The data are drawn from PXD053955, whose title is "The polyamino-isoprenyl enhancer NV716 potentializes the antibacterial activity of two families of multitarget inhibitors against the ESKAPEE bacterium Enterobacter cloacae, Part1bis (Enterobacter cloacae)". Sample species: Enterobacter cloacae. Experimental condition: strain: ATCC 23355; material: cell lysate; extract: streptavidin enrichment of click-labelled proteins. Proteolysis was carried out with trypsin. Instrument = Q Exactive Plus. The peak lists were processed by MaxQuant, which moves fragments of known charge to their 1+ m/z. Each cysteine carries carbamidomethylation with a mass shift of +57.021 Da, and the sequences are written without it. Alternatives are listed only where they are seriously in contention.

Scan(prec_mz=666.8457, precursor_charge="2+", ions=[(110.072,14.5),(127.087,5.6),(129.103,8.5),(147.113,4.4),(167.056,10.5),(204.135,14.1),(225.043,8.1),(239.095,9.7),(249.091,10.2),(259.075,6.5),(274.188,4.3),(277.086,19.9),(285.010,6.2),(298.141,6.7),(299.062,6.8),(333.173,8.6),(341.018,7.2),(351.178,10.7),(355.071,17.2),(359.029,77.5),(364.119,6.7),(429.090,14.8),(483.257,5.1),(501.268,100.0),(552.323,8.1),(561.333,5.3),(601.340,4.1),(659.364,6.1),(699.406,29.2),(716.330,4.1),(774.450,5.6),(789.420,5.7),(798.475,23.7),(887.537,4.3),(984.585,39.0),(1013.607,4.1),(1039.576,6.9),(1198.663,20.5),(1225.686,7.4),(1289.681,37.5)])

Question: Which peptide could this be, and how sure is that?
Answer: M(ox)ESK(carb)VVVPAEGK
Match confidence: good, 90%

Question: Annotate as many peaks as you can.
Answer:
- y1+, 147.11
- y2+, 204.14
- y5+, 501.27
- y7+, 699.41
- y8+, 798.48
- b2+, 277.09
- b3+, 364.12
- y1-H2O+, 129.10
- y5-H2O+, 483.26
- y10-NH3+, 1039.58
- b2-H2O+, 259.08
- b6-NH3+, 716.33
- a2+, 249.09
- internal-PAE, 298.14